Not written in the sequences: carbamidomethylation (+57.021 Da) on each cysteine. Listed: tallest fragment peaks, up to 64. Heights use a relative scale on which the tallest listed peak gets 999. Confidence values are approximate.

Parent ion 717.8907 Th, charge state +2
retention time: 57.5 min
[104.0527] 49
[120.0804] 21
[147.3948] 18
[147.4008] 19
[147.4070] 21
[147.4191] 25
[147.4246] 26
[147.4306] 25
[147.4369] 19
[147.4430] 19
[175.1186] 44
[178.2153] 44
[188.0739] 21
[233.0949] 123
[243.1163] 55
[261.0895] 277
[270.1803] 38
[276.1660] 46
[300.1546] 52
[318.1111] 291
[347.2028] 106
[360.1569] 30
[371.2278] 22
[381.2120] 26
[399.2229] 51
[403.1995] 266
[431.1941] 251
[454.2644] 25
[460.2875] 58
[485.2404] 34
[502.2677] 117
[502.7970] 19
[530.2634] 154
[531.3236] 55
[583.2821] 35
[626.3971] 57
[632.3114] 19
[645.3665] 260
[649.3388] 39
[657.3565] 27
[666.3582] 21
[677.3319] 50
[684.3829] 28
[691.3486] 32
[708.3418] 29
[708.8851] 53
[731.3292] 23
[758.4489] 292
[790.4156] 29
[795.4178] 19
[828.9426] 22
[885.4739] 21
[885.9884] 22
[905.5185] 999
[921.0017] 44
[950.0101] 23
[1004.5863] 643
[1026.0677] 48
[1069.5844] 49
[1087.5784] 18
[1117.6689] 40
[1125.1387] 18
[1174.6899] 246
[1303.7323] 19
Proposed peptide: MEGLVFLNALATR
Certainty: 99%
Mass error: -2.2 ppm; Precursor neutral mass: 1433.767 Da; Order not fixed by the main ion series: none
Fragment annotation:
905.5185,y8
1004.5863,y9
758.4489,y7
318.1111,b3
261.0895,b2
403.1995,a4
645.3665,y6
431.1941,b4
1174.6899,y11
530.2634,b5
233.0949,a2
502.2677,a5
347.2028,y3
460.2875,y4
531.3236,y5
708.8851,precursor-H2O²⁺
300.1546,int. EGL
399.2229,int. EGLV
677.3319,b6
104.0527,immonium M
276.1660,y2
175.1186,y1
1117.6689,y10
649.3388,a6
270.1803,int. GLV
790.4156,b7
120.0804,immonium F
502.7970,y9²⁺
1303.7323,y12

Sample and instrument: Sample conditions: run type: standard. The method of fragmentation was HCD. Origin: chemical peptide synthesis.